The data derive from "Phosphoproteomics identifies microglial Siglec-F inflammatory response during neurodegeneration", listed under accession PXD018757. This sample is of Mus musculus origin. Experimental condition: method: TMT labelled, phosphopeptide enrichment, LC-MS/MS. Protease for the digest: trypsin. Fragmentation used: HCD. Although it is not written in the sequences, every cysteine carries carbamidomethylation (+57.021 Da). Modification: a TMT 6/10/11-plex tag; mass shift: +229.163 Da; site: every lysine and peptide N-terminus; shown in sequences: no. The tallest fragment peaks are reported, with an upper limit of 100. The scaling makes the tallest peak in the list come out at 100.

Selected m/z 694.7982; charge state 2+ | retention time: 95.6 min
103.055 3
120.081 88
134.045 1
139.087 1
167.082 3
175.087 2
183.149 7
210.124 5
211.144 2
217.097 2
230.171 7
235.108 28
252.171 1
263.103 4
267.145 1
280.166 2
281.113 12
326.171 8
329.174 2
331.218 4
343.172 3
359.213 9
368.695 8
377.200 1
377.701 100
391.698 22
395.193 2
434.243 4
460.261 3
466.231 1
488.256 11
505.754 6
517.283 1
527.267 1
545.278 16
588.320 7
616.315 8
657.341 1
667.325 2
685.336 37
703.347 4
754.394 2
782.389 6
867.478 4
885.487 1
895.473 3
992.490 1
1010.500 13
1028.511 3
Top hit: EEGAS(ph)PLDFD
ID confidence: almost certain, 99%
Mods: phosphorylation on S5 | Calculated mass: 1387.5747 Da | Mass error: +5.1 ppm | Explained intensity: 54% | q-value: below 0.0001 | Protein's organism: Mus musculus | Neutral mass: 1387.582 Da | Order not fixed by the main ion series: S5-D8
Peak labels: 120.081: imm F; 134.045: y(1); 183.149: internal PL-CO; 211.144: internal PL; 230.171: cleaved tag; 263.103: y(2)-H2O; 281.113: y(2); 326.171: internal PLD; 331.218: a(1); 359.213: b(1); 460.261: a(2); 488.256: b(2); 517.283: a(3); 527.267: b(3)-H2O; 545.278: b(3); 588.320: a(4); 616.315: b(4); 685.336: b(5)-H3PO4; 782.389: b(6)-H3PO4; 895.473: b(7)-H3PO4; 1010.500: b(8)-H3PO4